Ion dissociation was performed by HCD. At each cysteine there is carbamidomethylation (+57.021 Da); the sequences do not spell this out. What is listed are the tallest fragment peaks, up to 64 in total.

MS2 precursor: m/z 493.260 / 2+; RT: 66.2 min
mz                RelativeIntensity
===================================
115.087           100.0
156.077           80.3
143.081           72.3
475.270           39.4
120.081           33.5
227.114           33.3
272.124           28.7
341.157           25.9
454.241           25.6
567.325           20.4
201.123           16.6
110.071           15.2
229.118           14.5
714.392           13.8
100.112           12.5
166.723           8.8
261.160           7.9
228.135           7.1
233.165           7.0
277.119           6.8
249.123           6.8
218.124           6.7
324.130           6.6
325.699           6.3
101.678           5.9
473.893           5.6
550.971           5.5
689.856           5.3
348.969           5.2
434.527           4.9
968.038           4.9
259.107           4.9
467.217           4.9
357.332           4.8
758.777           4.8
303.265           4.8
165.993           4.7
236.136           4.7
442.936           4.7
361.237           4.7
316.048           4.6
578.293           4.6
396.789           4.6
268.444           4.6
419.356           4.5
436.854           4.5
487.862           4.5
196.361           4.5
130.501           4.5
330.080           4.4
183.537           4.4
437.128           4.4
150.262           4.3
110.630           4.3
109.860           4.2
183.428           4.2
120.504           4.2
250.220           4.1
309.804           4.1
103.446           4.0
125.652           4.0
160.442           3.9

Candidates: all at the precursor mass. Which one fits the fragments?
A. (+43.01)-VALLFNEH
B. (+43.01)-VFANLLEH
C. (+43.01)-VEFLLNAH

Option C. Tally of matched b and y ions: 2 for A, 2 for B and 8 for C.

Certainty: 99%
Peak labels: 156.08 -> y(1), 227.11 -> y(2), 341.16 -> y(3), 454.24 -> y(4), 567.33 -> y(5), 714.39 -> y(6), 143.08 -> b(1), 272.12 -> b(2), 324.13 -> y(3)-NH3, 115.09 -> a(1), 228.14 -> internal-LN, 233.17 -> internal-FL-CO, 249.12 -> internal-EF-CO, 259.11 -> internal-EF-H2O, 261.16 -> internal-FL, 277.12 -> internal-EF, 110.07 -> imm(H), 120.08 -> imm(F)